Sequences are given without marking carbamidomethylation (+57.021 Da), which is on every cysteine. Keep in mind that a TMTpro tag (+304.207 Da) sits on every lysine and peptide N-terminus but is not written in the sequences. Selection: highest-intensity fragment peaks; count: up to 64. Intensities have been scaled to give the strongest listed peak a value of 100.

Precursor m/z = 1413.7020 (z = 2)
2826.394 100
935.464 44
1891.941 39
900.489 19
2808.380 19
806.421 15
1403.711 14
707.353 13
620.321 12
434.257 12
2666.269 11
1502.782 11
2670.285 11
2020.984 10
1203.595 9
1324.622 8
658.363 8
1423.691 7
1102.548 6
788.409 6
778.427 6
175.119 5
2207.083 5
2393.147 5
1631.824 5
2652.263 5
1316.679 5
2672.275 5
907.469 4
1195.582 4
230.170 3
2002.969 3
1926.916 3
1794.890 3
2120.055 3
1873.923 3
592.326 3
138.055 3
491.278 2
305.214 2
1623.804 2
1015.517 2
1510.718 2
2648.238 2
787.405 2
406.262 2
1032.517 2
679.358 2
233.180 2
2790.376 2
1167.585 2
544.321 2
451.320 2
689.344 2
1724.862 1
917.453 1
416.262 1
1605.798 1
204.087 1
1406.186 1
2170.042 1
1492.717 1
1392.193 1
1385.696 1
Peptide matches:
#1 EGESVEPYEVSLTSDLENQLQR | 0.99
Mods: only the fixed ones; Elemental formula: C114[13C]7H193N29[15N]2O46; Backbone bonds with an ion: 20 of 21; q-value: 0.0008; Taxon: Python bivittatus; Measured neutral mass: 2825.389 Da; Order not fixed by the main ion series: L20-Q21
Fragment assignments:
mz,ion
175.119,y1 +R
416.262,y3 +LQ
544.321,y4 +Q
658.363,y5 +N
787.405,y6 +E
900.489,y7 +L
1015.517,y8 +D
1102.548,y9 +S
1203.595,y10 +T
1316.679,y11 +L
1403.711,y12 +S
1502.782,y13 +V
1631.824,y14 +E
1794.890,y15 +Y
1891.941,y16 +P
2020.984,y17 +E
2120.055,y18 +V
2207.083,y19 +S
2393.147,y21 +GE
434.257,b1 +E
491.278,b2 +G
620.321,b3 +E
707.353,b4 +S
806.421,b5 +V
935.464,b6 +E
1032.517,b7 +P
1195.582,b8 +Y
1324.622,b9 +E
1423.691,b10 +V
1510.718,b11 +S
1623.804,b12 +L
1724.862,b13 +T
1926.916,b15 +SD
2652.263,b21
1385.696,y12-H2O
1873.923,y16-H2O
2002.969,y17-H2O
689.344,b4-H2O
788.409,b5-H2O
917.453,b6-H2O
1492.717,b11-H2O
1605.798,b12-H2O
406.262,a1
592.326,a3
679.358,a4
778.427,a5
907.469,a6
1167.585,a8
2826.394,precursor
305.214,whole tag

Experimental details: Organism(s): Python bivittatus. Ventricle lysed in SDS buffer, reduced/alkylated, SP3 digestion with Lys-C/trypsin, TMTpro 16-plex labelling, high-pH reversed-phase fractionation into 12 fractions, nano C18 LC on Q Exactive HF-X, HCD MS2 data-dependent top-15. Sample details: material: heart ventricle tissue; mixed: pooled feeding timepoints (TMT multiplex). Digestion protease: trypsin. Instrument of acquisition: Q Exactive HF-X. The peak lists were processed by MaxQuant, which moves fragments of known charge to their 1+ m/z.